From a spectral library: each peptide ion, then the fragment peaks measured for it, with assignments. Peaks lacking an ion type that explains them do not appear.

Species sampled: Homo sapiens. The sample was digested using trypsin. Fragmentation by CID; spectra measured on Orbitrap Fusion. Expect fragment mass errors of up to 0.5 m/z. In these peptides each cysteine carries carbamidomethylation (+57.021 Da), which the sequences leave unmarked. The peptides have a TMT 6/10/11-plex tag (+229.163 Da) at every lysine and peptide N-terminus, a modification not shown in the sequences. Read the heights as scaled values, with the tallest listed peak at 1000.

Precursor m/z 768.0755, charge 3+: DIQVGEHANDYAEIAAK
376.3 [171][y1]  447.3 [252][y2]
448.4 [82][y2 iso1]  505.0 [341][b7²⁺]
518.4 [424][y3]  519.6 [122][y3 iso1]
540.7 [193][b8²⁺]  597.6 [193][b9²⁺]
631.4 [229][y4]  655.3 [815][b10²⁺]
685.3 [76][b4]  736.7 [530][b11²⁺]
760.3 [160][y5]  831.3 [165][y6]
832.5 [106][y6 iso1]  836.6 [1000][b13²⁺]
871.3 [200][b6]  872.4 [67][b6 iso1]
893.1 [627][b14²⁺]  928.5 [358][b15²⁺]
964.1 [145][b16²⁺]  994.3 [132][y7]
1008.2 [69][b7]
ID confidence: 99%

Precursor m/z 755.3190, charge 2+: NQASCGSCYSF
416.2 [215][y3]  543.3 [744][b3]
576.2 [462][y4]  630.4 [502][b4]
720.1 [686][y6]  746.3 [1000][precursor-H2O²⁺]
790.3 [360][b5]  880.0 [318][y7]
934.2 [356][b7]  967.0 [261][y8]
1094.2 [462][b8]  1257.3 [362][b9]
ID confidence: 99%